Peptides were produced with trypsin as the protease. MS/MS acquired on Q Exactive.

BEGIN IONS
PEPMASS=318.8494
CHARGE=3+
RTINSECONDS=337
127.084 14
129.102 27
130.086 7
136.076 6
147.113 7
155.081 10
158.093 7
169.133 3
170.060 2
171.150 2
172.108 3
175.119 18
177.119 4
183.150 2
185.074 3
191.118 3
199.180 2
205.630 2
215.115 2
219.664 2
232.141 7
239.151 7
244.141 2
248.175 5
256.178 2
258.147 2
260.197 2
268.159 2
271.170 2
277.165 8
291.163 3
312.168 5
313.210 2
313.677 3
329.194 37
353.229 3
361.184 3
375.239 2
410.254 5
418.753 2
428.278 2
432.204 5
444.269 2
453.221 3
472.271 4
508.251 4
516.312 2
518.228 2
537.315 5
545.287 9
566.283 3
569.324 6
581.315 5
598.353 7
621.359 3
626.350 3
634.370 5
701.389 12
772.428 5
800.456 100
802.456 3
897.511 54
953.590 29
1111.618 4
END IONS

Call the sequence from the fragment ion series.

Precursor at m/z 318.8494 and 3+, hence neutral mass 953.526 Da.

With water plus a proton (19.018) as the starting point, the y ladder from the C-terminus reads:
y1 175.119: +156.101 = R
y2 232.141: +57.022 = G
y3 329.194: +97.053 = P
y4 432.204: +103.010 = C
y5 545.287: +113.083 = L/I
y6 701.389: +156.102 = R
y7 800.456: +99.067 = V
y8 897.511: +97.055 = P
Spacing between the final y ion and MH+: 57.02 = G

Start at 1.007 (a proton) and follow the b series from the N-terminus:
b2 155.081: +154.074 = a gap (could be G + P, in either order)
b4 410.254: +255.173 = a gap (could be R + V, in either order)
b6 626.350: +216.096 = a gap (could be C + L/I, in either order)
How far from the last b ion to MH+ minus water? 310.17 = an unassigned stretch

matched_peptide = GPVRLCPGR; calculated_mass = 953.523 Da. The ladders do not distinguish L from I.

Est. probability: 99%
Peak labels: 175.119 (y1), 232.141 (y2), 329.194 (y3), 432.204 (y4), 545.287 (y5), 701.389 (y6), 800.456 (y7), 897.511 (y8), 155.081 (b2), 410.254 (b4), 205.630 (b4++), 626.350 (b6), 313.677 (b6++), 158.093 (y1-NH3), 215.115 (y2-NH3), 312.168 (y3-NH3), 598.353 (a6), 256.178 (internal-VR), 353.229 (internal-PVR), 472.271 (internal-VRLC), 569.324 (internal-PVRLC)